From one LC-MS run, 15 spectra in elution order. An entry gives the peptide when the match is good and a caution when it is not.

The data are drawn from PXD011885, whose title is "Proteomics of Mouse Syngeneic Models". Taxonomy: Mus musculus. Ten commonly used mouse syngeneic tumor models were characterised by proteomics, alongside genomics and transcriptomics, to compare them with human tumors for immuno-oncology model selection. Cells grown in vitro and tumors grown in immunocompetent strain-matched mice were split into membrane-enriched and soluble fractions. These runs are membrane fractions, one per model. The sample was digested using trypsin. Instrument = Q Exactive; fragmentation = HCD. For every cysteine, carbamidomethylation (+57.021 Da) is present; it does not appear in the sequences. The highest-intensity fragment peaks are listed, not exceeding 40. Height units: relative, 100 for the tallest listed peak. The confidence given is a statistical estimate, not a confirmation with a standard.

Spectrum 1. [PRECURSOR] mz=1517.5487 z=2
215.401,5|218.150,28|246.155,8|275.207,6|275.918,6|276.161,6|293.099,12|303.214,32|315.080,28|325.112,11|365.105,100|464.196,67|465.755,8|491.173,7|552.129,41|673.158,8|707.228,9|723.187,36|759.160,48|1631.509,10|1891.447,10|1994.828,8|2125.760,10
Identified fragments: none made
Candidate: no peptide assigned

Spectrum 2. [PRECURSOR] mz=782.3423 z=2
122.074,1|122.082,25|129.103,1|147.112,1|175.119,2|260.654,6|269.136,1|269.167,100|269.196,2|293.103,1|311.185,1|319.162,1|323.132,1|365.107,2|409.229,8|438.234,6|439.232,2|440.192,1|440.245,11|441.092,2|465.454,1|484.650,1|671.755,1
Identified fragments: none made
Candidate: unassigned

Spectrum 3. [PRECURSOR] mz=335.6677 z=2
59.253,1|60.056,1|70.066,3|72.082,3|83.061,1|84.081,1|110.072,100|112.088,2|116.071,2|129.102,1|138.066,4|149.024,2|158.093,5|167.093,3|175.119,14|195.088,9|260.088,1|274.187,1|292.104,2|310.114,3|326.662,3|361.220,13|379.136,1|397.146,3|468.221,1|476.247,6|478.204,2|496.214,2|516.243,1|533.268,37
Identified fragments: none made
Candidate: unknown

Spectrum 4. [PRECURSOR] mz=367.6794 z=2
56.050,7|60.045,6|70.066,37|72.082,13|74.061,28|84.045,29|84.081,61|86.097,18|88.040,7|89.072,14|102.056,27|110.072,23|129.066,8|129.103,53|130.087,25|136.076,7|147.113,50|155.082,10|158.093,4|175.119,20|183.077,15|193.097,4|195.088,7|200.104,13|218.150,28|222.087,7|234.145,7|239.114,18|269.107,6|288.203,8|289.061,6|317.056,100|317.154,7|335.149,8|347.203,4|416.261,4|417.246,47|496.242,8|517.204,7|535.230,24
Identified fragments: none made
Candidate: unknown

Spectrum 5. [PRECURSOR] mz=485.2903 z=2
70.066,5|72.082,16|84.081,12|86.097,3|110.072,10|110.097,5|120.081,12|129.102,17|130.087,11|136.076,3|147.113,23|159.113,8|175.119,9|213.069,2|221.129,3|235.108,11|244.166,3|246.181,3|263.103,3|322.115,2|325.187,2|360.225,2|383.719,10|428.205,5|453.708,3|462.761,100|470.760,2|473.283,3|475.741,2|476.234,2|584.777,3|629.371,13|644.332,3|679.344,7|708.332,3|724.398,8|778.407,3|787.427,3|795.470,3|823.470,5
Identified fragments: none made
Candidate: unassigned

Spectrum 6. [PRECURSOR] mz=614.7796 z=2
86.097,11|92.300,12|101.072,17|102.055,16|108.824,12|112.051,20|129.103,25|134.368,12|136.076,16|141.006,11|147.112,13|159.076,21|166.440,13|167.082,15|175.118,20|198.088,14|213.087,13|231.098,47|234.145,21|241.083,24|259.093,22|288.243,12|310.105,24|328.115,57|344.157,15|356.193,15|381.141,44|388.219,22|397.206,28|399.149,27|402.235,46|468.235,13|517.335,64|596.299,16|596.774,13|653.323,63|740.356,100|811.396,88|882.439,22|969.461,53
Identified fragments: none made
Candidate: no reliable match

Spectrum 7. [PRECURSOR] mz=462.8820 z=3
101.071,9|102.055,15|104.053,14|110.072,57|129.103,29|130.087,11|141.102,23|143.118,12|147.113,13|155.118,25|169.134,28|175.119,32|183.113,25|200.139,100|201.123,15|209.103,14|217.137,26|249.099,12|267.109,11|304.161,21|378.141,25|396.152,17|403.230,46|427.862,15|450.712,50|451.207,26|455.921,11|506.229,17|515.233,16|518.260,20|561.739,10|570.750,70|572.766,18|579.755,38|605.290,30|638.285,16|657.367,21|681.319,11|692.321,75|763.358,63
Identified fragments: none made
Candidate: unknown

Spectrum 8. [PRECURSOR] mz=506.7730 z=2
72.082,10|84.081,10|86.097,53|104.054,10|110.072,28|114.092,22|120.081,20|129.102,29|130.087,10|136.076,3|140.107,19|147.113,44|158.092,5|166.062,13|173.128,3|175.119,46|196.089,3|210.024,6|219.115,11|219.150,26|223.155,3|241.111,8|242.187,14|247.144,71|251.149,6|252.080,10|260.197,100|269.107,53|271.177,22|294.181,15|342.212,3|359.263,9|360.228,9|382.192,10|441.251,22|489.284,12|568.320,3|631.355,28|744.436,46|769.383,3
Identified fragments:
- 175.119: y1 +R
- 631.355: y5
- 744.436: y6 +L
- 441.251: y7++ +H
- 269.107: b2 +MH
- 382.192: b3 +L
- 158.092: y1-NH3
- 241.111: a2
- 86.097: imm. L/I
- 104.054: imm. M
- 110.072: imm. H
Candidate: MHLSQIQR
Confidence: 0.70
Not ruled out: other 0.30

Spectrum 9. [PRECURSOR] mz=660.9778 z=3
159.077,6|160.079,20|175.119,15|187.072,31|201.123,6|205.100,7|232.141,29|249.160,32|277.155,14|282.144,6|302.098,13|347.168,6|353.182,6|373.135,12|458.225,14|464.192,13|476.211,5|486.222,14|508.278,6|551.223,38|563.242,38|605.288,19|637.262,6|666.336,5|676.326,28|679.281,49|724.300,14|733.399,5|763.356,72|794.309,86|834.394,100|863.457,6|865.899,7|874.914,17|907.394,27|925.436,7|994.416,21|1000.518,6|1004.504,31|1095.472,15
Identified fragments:
- 508.278: y4
- 863.457: y8
- 1000.518: y9 +H
- 666.336: y12++ +TET
- 874.914: y16++
- 925.436: y17++ +T
- 676.326: y6-NH3
- 865.899: y16-H2O++
- 205.100: a2
Candidate: MTSGSWTETHAVNAPTYK
Confidence: 0.90
Formula: C86H129N23O29S
Calculated monoisotopic mass: 1979.9047 Da
Mass error: +3.5 ppm
Likely also present: ADEGLASLSEDGR, 2+, precursor 660.31. Ions: y1 175.119, b2 187.072, y2 232.141, y3 347.168, b4 373.135, y4 476.211, b5 486.222, y5 563.242, y7 763.356, y8 834.394, y10 1004.504

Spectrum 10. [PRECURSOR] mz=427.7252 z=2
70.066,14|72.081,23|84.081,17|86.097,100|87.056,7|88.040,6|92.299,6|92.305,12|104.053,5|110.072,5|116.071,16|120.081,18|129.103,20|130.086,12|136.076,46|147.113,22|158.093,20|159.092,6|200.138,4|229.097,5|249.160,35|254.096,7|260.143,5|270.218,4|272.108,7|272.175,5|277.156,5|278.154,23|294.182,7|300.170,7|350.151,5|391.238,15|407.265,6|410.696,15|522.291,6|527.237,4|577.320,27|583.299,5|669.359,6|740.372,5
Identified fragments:
- 147.113: y1 +K
- 294.182: y2 +F
- 407.265: y3 +L
- 522.291: y4 +D
- 669.359: y5 +F
- 129.103: y1-H2O
- 130.086: y1-NH3
- 277.156: y2-NH3
- 87.056: a1
- 158.093: a2
- 84.081: imm. K-NH3
- 86.097: imm. L/I
- 88.040: imm. D
- 120.081: imm. F
Candidate: NAFDLFK
Confidence: 0.90
Formula: C41H59N9O11
Calculated monoisotopic mass: 853.4334 Da
Mass error: +2.9 ppm

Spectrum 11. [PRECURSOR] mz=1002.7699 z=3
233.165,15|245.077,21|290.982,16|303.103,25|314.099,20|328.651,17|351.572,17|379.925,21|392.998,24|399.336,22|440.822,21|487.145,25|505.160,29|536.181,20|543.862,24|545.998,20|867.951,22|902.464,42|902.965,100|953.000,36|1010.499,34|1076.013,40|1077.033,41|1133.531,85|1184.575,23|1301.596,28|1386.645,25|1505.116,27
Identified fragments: none made
Candidate: not identified

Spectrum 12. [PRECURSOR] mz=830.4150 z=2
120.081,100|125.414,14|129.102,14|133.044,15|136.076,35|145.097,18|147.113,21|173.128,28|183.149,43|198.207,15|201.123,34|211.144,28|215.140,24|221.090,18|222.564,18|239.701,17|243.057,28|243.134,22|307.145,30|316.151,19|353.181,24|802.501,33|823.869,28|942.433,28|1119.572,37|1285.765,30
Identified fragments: none made
Candidate: no reliable match

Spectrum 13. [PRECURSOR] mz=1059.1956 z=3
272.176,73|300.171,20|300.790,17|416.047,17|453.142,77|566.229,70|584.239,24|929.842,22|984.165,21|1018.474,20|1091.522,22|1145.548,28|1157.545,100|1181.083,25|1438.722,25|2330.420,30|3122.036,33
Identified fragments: none made
Candidate: no peptide assigned

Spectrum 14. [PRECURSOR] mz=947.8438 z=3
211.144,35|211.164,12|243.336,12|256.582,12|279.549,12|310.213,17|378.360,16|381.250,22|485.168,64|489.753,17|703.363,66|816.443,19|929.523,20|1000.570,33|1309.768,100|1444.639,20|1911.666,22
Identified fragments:
- 703.363: y6
- 816.443: y7 +I
- 929.523: y8 +I
- 1000.570: y9 +A
- 1309.768: y12 +PLV
- 211.144: int(IP)
- 310.213: int(PLV)
- 381.250: int(GIPL)
Candidate: LLNQLQYCEEAGIPLVAIIGEQELK
Confidence: 0.60
Not ruled out: other 0.40

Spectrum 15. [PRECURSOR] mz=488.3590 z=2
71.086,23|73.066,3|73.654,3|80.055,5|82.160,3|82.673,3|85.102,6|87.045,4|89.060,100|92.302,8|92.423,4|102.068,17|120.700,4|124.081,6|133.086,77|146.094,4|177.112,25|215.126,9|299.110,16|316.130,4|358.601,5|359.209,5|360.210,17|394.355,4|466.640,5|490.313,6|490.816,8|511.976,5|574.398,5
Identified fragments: none made
Candidate: no confident match